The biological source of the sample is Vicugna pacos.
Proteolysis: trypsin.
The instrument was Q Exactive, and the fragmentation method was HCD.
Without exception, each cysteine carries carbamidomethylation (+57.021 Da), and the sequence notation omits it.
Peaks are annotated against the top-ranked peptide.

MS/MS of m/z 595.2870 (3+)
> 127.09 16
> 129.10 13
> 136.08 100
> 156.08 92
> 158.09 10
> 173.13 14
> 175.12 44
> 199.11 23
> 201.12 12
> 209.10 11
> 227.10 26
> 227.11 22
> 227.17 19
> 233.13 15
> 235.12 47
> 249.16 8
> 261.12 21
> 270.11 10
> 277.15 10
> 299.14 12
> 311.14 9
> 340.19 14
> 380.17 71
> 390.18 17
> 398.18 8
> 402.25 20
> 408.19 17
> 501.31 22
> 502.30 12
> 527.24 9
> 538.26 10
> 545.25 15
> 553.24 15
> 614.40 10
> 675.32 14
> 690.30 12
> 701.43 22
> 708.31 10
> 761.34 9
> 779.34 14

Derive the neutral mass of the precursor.
1782.839 Da, which is the difference m/z − 1.00728 multiplied by 3.

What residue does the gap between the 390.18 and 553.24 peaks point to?
The step is 163.06; tyrosine (Y) has residue mass 163.06 and matches it.

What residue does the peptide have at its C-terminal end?
Histidine [H].

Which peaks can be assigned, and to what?
156.08: y1 +H
227.11: y2 +A
390.18: y3 +Y
553.24: y4 +Y
235.12: b2 +HP
398.18: b3 +Y
545.25: b4 +F
708.31: b5 +Y
779.34: b6 +A
209.10: y2-H2O
380.17: b3-H2O
527.24: b4-H2O
690.30: b5-H2O
761.34: b6-H2O
199.11: PE-CO internal
227.10: PE internal
227.17: LL internal
233.13: PY-CO internal
249.16: LY-CO internal
261.12: PY internal
277.15: LY internal
311.14: YF internal
340.19: PEL internal
408.19: PYF internal
136.08: imm. Y

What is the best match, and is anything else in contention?
HPYFYAPELLYYAH 99%

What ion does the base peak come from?
The peak at m/z 136.08 comes from imm. Y, that is, the immonium ion of tyrosine.